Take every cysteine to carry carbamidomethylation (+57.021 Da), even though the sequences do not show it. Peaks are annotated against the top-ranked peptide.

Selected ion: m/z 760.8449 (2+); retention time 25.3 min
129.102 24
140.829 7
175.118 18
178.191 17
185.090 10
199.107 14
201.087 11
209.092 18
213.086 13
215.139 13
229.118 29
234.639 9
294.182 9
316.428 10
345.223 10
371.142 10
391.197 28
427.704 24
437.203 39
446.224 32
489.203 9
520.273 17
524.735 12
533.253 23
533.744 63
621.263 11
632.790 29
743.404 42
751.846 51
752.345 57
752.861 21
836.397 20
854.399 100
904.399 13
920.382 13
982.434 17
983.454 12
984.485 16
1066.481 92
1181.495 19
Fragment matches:
- 129.102: y1-H2O
- 185.090: int PS
- 199.107: a2
- 209.092: b2-H2O
- 213.086: int DP
- 229.118: int LD
- 427.704: y8++
- 437.203: b4-H2O
- 446.224: y4
- 524.735: y10-H2O++
- 533.253: y5
- 533.744: y10++
- 621.263: int PDPSHS
- 751.846: p-H2O++
- 752.345: p-H2O++ M+1
- 836.397: y8-H2O
- 854.399: y8
- 1066.481: y10
- 1181.495: y11
ID: EPLDPDPSHSPSDK
Match probability: 90%
Modified residues: none
Calculated monoisotopic mass: 1519.6791 Da
Precursor error: -2.5 ppm
Protein: Torsin-1A-interacting protein 2 (TOR1AIP2, Q8NFQ8)
Measured neutral mass: 1519.675 Da
Order not shown by the fragments: E1-L3, P5-D6, P7-H9, P11-K14

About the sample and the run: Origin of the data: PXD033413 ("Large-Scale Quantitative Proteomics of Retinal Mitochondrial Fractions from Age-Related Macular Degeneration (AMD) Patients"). Derived from Homo sapiens. Sample conditions: material: retinal pigment epithelium, organelle-enriched fraction; clinical group: no AMD (Minnesota Grading System stage 1). Digestion protease: trypsin. Acquisition instrument: Orbitrap Fusion Lumos.